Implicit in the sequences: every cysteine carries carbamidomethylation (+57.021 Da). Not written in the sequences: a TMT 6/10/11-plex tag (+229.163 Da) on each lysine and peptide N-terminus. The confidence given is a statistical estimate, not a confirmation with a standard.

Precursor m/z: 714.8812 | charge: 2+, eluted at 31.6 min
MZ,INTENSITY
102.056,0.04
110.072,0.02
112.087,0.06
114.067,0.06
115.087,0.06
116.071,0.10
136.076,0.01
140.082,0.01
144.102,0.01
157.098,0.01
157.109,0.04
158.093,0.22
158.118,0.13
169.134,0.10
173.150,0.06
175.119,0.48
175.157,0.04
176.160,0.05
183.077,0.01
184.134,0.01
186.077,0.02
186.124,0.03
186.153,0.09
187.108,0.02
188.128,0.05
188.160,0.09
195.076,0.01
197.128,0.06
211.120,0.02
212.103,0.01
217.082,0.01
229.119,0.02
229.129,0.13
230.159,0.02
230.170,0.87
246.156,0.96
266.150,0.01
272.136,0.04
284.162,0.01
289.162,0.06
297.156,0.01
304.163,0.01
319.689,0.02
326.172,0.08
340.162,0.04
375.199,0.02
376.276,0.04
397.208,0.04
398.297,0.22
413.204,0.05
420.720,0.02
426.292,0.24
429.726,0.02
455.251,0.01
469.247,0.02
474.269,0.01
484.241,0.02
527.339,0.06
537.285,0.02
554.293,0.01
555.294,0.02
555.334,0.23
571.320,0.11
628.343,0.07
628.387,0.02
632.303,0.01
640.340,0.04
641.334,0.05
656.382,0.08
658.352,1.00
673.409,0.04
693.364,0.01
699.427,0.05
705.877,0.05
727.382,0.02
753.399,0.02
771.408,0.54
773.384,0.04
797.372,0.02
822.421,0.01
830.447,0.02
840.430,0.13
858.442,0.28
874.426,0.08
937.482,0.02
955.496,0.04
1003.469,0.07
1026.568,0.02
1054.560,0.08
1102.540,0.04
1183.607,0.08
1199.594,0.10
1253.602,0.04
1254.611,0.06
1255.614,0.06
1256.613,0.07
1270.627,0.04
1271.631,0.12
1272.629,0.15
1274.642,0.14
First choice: PVETDSPVEAR
Probability correct: 99%
Other contenders: none close
Mods: only the fixed ones
Formula: C58[13C]4H102N15[15N]O22
Calculated mass: 1427.7459 Da
Precursor error: +1.4 ppm
Explained intensity: 74%
Bond coverage: 10 of 10
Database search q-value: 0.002
Protein match: Titin (Ttn, A2ASS6)
Location: 14964-14974
Taxon: Mus musculus
Neutral mass: 1427.748 Da
Specificity: one end was not made by the enzyme
Peak labels: 175.119: y1; 246.156: y2; 375.199: y3; 474.269: y4; 571.320: y5; 658.352: y6; 773.384: y7; 874.426: y8; 1003.469: y9; 1102.540: y10; 426.292: b2; 555.334: b3; 656.382: b4; 771.408: b5; 858.442: b6; 955.496: b7; 1054.560: b8; 1183.607: b9; 157.109: y1-H2O; 158.093: y1-NH3; 229.129: y2-NH3; 554.293: y5-NH3; 640.340: y6-H2O; 753.399: b5-H2O; 840.430: b6-H2O; 937.482: b7-H2O; 398.297: a2; 527.339: a3; 628.387: a4; 830.447: a6; 1026.568: a8; 705.877: precursor-H2O++; 169.134: int(PV-CO); 197.128: int(PV); 217.082: int(TD); 229.119: int(VE); 266.150: int(SPV-H2O); 284.162: int(SPV); 326.172: int(PVE); 397.208: int(PVEA); 413.204: int(SPVE); 102.056: E immonium; 112.087: R-NH3 immonium; 230.170: intact tag

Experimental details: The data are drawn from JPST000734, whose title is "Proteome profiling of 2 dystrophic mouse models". Source organism: Mus musculus. Conditions of this sample: strain: C57BL/6 background; material: tibialis anterior muscle; health: mixed: healthy and Duchenne muscular dystrophy models; time: 16 weeks of age; multiplexed genotypes: wild type, mdx, mdx52 (3 mice each); fraction: IEF fraction 23. Proteins were cut into peptides with trypsin. Spectra were acquired by HCD fragmentation; the instrument was Q Exactive.